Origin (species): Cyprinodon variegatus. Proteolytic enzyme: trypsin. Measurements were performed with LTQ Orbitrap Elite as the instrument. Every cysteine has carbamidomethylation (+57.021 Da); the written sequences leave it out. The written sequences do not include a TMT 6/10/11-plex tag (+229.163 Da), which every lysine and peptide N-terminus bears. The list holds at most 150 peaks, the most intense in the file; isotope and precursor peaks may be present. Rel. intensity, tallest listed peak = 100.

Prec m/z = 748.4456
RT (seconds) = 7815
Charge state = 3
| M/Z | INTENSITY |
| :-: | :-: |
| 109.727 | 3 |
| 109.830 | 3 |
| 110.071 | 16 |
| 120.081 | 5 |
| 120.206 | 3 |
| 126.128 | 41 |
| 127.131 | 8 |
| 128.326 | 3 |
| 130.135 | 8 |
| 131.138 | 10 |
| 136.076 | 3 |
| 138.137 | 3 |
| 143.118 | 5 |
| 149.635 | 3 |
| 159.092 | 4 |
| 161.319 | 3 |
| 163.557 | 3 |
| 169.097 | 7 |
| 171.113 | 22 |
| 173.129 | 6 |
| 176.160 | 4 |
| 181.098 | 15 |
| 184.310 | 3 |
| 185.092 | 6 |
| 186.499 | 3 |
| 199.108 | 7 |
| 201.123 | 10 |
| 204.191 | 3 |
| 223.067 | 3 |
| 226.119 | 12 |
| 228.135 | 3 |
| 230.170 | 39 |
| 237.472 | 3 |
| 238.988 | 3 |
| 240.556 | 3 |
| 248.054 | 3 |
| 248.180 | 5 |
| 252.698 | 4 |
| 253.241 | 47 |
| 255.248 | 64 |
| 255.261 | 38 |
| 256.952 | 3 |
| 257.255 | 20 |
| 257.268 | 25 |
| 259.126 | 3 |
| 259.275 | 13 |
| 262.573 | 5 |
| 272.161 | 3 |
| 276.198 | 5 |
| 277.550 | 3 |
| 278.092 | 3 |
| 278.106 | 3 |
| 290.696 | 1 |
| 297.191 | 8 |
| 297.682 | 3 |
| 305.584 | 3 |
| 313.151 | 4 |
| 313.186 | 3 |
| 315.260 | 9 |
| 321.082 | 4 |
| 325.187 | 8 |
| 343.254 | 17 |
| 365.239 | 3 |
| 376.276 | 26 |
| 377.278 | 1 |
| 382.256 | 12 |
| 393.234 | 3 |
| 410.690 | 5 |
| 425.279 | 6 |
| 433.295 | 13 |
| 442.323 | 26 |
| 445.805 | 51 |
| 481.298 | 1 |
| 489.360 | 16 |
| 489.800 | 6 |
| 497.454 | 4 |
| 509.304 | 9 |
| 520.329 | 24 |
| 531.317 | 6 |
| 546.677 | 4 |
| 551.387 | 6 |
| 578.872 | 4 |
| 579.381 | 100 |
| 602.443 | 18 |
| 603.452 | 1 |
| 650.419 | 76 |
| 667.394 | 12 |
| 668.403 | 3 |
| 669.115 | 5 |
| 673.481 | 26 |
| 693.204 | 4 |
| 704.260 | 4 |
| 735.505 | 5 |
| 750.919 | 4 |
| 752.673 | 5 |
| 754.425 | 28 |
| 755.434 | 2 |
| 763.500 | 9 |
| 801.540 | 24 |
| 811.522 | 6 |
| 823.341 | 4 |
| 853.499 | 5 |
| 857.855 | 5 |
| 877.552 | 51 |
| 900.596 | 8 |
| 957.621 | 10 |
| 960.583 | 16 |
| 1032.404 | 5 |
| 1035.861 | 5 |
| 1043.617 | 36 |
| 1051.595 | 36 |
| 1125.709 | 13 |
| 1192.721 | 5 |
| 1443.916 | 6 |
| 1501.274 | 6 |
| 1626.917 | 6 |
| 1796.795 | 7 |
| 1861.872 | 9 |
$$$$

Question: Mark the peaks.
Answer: y1 (376.276); y2 (433.295); y3 (520.329); y4 (667.394); y5 (754.425); y6 (853.499); y8 (1051.595); b1 (343.254); b2 (442.323); b3 (579.381); b4 (650.419); b5 (763.500); b5^2+ (382.256); b6 (877.552); b7^2+ (489.800); b9 (1192.721); b7-18 (960.583); b8-18^2+ (531.317); a1 (315.260); a3 (551.387); a5 (735.505); immonium H (110.071); immonium F (120.081); intact tag (230.170); reporter (126.128); reporter (127.131); reporter (130.135); reporter (131.138); y1 13C (377.278); y4 13C (668.403); y5 13C (755.434)

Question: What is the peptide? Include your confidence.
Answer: IVHALNTTLPTVSFSGK
Confidence in the match: firm

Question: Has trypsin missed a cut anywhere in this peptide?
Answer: It has none.